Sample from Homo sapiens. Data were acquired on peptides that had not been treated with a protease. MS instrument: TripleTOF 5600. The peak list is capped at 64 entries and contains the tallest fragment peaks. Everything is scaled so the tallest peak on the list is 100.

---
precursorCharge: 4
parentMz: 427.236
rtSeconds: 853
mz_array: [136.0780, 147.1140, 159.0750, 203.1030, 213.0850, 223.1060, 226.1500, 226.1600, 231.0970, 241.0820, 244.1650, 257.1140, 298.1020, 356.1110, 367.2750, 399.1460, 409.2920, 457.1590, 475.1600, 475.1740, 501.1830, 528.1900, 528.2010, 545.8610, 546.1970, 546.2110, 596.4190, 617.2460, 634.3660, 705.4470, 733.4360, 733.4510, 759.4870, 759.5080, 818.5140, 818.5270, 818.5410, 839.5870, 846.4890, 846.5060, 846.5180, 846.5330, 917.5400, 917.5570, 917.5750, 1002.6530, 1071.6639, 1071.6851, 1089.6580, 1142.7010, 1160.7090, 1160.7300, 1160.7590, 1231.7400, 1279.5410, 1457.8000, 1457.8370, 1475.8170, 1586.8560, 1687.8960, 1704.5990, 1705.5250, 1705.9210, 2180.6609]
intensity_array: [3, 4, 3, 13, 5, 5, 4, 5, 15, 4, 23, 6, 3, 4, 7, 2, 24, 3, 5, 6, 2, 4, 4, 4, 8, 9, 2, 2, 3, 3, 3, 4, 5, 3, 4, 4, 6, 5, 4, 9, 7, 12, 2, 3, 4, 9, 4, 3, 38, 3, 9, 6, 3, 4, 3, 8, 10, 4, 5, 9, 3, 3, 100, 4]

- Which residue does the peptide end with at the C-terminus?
  K, that is, lysine.

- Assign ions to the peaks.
  136.08 imm(Y) | 147.11 y1 | 203.10 a2 | 213.09 b2-H2O | 231.10 b2 | 244.17 y2 | 457.16 b4-H2O | 475.17 b4 | 528.19 b5-H2O | 546.21 b5 | 617.25 b6 | 839.59 y7 | 1002.65 y8 | 1071.66 y9-H2O | 1089.66 y9 | 1142.70 y10-H2O | 1160.71 y10 | 1231.74 y11 | 1457.80 y13-H2O | 1475.82 y13 | 1586.86 y14-H2O | 1705.92 p

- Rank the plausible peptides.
  TEEDAASYVRKVIPK
Estimated probability: 99%

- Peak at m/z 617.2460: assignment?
  Identity of m/z 617.2460: b6 - the first 6 residues (TEEDAA), charge 1+.

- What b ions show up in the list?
  b2, b4, b5 and b6.

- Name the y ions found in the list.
  y1, y2, y7, y8, y9, y10, y11 and y13.

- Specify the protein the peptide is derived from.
  cAMP-dependent protein kinase type I-alpha regulatory subunit (PRKAR1A, P10644), residues 106 to 120.